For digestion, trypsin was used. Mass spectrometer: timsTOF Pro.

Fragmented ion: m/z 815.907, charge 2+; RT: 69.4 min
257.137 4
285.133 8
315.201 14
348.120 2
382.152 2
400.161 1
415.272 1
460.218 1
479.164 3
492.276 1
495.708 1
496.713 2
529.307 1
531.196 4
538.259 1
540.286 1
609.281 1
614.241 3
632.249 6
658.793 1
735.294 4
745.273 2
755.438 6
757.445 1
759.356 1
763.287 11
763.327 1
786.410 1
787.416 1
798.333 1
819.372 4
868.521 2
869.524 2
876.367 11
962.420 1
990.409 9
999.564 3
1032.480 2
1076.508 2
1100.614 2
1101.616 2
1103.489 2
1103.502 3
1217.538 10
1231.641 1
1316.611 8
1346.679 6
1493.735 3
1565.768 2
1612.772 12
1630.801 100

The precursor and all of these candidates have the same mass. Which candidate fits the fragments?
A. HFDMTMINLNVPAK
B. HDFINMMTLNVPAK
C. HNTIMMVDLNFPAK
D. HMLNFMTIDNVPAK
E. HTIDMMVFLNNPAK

A, that is, HFDMTMINLNVPAK.

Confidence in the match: secure
Fragment ions: y3 at 315.20, y7 at 755.44, y8 at 868.52, y9 at 999.56, y10 at 1100.61, y11 at 1231.64, y12 at 1346.68, y13 at 1493.74, b2 at 285.13, b3 at 400.16, b4 at 531.20, b5 at 632.25, b6 at 763.29, b7 at 876.37, b8 at 990.41, b8++ at 495.71, b9 at 1103.50, b10 at 1217.54, b10++ at 609.28, b11 at 1316.61, b3-H2O at 382.15, b5-H2O at 614.24, b6-H2O at 745.27, a2 at 257.14, a6 at 735.29, a8 at 962.42, precursor at 1630.80, int(DMT) at 348.12, int(TMIN) at 460.22, int(DMTM) at 479.16, y8 isotope at 869.52, y10 isotope at 1101.62